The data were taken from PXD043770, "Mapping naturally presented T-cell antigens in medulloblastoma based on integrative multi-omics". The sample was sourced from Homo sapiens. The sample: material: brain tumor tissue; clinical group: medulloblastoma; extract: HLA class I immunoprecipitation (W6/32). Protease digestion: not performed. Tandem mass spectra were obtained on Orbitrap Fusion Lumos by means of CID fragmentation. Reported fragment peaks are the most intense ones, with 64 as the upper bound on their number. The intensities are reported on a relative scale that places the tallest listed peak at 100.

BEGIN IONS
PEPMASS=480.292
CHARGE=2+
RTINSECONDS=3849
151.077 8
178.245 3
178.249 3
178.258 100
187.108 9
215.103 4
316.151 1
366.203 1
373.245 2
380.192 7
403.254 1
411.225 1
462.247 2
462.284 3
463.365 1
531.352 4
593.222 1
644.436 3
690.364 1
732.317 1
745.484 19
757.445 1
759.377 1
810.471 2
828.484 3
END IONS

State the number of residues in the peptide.
The peptide is 9 residues long.

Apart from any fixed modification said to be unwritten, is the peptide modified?
The answer is no.

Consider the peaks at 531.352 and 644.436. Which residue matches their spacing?
Difference 113.084, in line with leucine or isoleucine (L/I) (residue mass 113.084).

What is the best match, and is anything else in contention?
DVTIKISAL 99%

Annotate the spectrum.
{"187.108": "a2+", "215.103": "b2+", "316.151": "b3+", "373.245": "y7++", "403.254": "y4+", "411.225": "b4-H2O+", "531.352": "y5+", "644.436": "y6+", "745.484": "y7+", "757.445": "b7+", "810.471": "b8-H2O+", "828.484": "b8+"}

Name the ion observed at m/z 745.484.
That peak, m/z 745.484, is y7+: the last 7 residues (TIKISAL), charge 1+.

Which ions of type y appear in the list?
y4, y5, y6 and y7.

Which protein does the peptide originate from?
Condensin complex subunit 3 (NCAPG, Q9BPX3), residues 634 to 642.

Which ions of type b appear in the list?
b2, b3, b7 and b8.